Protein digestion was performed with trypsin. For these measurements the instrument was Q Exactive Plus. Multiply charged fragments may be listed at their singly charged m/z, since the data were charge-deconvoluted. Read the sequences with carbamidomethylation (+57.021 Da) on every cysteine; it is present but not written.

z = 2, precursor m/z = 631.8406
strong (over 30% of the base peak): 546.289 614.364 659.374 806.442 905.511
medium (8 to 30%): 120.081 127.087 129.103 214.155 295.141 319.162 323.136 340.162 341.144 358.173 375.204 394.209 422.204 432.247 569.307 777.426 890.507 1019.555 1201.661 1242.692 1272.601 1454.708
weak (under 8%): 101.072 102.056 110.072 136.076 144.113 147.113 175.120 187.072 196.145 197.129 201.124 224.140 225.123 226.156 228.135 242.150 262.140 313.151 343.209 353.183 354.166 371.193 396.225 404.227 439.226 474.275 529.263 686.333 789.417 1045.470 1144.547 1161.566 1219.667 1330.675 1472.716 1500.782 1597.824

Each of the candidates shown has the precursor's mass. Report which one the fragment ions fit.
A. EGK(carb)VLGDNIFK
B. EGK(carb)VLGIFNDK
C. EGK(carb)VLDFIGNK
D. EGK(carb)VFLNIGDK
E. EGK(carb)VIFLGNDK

Answer: D, EGK(carb)VFLNIGDK.

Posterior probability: 0.90
Ion assignments: [(102.06, "a1+"), (120.08, "imm. F"), (129.10, "y1-H2O+"), (147.11, "y1+"), (187.07, "b2+"), (228.14, "internal LN"), (262.14, "y2+"), (319.16, "y3+"), (340.16, "b3-H2O+"), (341.14, "b3-NH3+"), (358.17, "b3+"), (375.20, "internal FLN"), (432.25, "y4+"), (439.23, "b4-H2O+"), (474.28, "internal VFLN"), (529.26, "y5-NH3+"), (546.29, "y5+"), (659.37, "y6+"), (789.42, "y7-NH3+"), (806.44, "y7+"), (905.51, "y8+")]